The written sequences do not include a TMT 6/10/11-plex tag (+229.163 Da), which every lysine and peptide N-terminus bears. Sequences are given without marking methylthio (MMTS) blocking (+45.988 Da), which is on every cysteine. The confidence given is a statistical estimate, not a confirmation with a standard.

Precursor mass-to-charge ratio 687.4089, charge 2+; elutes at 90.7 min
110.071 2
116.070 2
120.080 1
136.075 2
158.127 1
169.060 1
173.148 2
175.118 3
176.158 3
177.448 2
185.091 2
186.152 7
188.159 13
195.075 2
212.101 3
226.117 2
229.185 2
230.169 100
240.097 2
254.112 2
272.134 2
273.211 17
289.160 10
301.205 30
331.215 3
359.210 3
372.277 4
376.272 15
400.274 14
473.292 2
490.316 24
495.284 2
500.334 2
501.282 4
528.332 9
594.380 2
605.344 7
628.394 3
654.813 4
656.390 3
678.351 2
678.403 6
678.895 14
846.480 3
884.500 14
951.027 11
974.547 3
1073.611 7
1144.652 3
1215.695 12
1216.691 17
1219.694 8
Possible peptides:
* AVQQLDNK - 99%
Modifications: only the fixed ones; Molecular formula: C54[13C]8H106N14[15N]2O18; Calculated monoisotopic mass: 1372.8080 Da; Intensity explained: 67%; From protein: UPF0729 protein C18orf32 homolog (B1WC88); Protein's organism: Rattus norvegicus; Precursor neutral mass: 1372.803 Da; Order not fixed by the main ion series: none
Peak annotations: 376.272 [y_1] | 490.316 [y_2] | 605.344 [y_3] | 846.480 [y_5] | 974.547 [y_6] | 1073.611 [y_7] | 301.205 [b_1] | 400.274 [b_2] | 528.332 [b_3] | 656.390 [b_4] | 884.500 [b_6] | 473.292 [y_2-17] | 273.211 [a_1] | 372.277 [a_2] | 500.334 [a_3] | 628.394 [a_4] | 678.403 [parent-18^2+] | 678.895 [parent-17^2+] | 230.169 [whole tag]

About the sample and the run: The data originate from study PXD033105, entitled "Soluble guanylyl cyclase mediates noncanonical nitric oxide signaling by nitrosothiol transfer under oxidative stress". The study covers Mus musculus and Rattus norvegicus. Proteins digested with trypsin, TMT 10-plex labelled, pooled, high-pH RP fractionated; biotinylated (formerly S-nitrosated) peptides enriched by avidin affinity; nano-LC C18 on Orbitrap, data-dependent CID MS/MS. The digestion used trypsin. Mass spectrometer: Q Exactive HF.